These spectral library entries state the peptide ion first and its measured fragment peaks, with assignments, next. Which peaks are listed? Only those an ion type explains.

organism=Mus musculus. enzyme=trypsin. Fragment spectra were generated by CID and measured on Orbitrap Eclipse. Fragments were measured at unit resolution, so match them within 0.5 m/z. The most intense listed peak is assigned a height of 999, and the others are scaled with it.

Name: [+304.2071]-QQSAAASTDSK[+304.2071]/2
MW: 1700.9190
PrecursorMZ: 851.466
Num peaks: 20
405.12 105 a1+
433.17 136 b1+
451.36 115 y1+
538.26 999 y2+
539.40 152 y2+ 13C
561.03 419 b2+
648.40 238 b3+
653.49 83 y3+
790.41 437 b5+
841.26 237 y5+
861.14 417 b6+
912.26 315 y6+
913.39 74 y6+ 13C
948.24 226 b7+
1049.52 75 b8+
1141.71 802 y9+
1146.50 150 b9-H2O+
1164.55 684 b9+
1269.62 172 y10+
1270.68 77 y10+ 13C
Certainty: almost certain

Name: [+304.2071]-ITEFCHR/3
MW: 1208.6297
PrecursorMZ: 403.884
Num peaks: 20
120.11 120 Imm-F
175.17 140 y1+
281.72 879 y4++
312.25 258 y2+
346.23 100 y5++
396.56 311 y6++
397.89 482 parent-H2O+++
415.21 758 y3+
416.17 104 y3+ 13C
418.25 819 b1+
419.19 100 b1+ 13C
501.32 352 b2-H2O+
502.40 101 b2-H2O+ 13C
518.30 140 b6++
519.41 554 b2+
562.21 999 y4+
563.21 276 y4+ 13C
648.43 984 b3+
691.30 188 y5+
692.48 45 y5+ 13C
Certainty: almost certain

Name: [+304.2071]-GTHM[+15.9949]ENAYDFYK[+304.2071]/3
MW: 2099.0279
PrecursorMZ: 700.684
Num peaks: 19
374.35 139 b4++
438.72 138 b5++ or y4++
451.27 750 y1+
452.27 81 y1+ 13C
495.87 312 b6++
531.40 816 b7++
612.93 276 y7++ or b8++
614.44 615 y2+
661.43 101 b9-H2O++
670.33 999 b9++
743.93 616 b10++
761.49 574 y3+
762.41 110 y3+ 13C
825.61 655 b11++
876.44 400 b5+ or y4+
972.43 66 b6-H2O+
1039.56 204 y5+
1040.48 105 y5+ 13C
1110.56 100 y6+
Certainty: almost certain

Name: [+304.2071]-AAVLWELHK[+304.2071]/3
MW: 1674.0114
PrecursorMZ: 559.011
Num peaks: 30
159.29 40 Imm-W
294.99 629 y2++
330.44 33 b4++
351.45 335 y3++
376.47 27 b1+
406.97 99 y4-H2O++
415.94 98 y4++
423.52 299 b5++
429.52 97 b2-H2O+
447.51 54 b2+
451.45 992 y1+
488.00 163 b6++
509.06 143 y5++
546.60 298 b3+
570.56 69 y2-H2O+
588.58 999 y2+
604.10 24 b8-H2O++
613.04 448 b8++
650.62 26 y8++
659.59 947 b4+
701.64 244 y3+
812.65 29 y4-H2O+
830.65 96 y4+
845.53 158 b5+
846.71 47 b5+ 13C
974.54 448 b6+
975.71 146 b6+ 13C
1016.55 34 y5+
1087.66 414 b7+
1088.84 155 b7+ 13C
Certainty: almost certain